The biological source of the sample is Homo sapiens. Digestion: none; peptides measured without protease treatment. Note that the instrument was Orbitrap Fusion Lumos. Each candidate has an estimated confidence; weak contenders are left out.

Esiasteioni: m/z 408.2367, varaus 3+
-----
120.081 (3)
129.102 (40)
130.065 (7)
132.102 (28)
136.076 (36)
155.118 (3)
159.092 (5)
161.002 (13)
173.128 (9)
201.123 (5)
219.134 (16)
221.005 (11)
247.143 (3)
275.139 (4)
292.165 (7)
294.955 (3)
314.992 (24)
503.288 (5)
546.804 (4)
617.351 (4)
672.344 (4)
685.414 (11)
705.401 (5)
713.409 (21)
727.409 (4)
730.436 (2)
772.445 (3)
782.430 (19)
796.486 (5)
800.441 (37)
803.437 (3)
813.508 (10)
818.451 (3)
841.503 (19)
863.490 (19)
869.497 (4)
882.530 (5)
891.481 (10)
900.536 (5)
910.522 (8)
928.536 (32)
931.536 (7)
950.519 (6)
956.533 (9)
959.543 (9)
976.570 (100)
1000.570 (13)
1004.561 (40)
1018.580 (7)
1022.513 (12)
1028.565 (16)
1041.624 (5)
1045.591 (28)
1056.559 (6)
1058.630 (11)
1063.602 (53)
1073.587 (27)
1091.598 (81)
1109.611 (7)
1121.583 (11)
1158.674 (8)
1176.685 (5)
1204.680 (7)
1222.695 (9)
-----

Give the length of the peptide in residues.
Residues: 9.

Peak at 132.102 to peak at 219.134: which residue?
The step is 87.032; serine (S) has residue mass 87.032 and matches it.

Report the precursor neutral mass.
With 1.00728 as the proton mass, (m/z − 1.00728) × 3 = 1221.688 Da.

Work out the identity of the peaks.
{"132.102": "y1", "219.134": "y2", "803.437": "y6", "931.536": "y7", "292.165": "b2", "705.401": "b5", "891.481": "b6", "1004.561": "b7", "1091.598": "b8", "201.123": "y2-H2O", "1041.624": "y8-H2O", "275.139": "b2-NH3", "1073.587": "b8-H2O", "863.490": "a6", "976.570": "a7", "1063.602": "a8", "1222.695": "p", "136.076": "imm Y", "159.092": "imm W"}

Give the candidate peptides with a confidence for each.
YKKERWLSL (confidence 0.99)

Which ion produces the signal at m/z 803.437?
For m/z 803.437, the assignment is y6: the last 6 residues (ERWLSL), charge 1+.

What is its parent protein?
RAD50-interacting protein 1 (RINT1, Q6NUQ1), residues 625 to 633.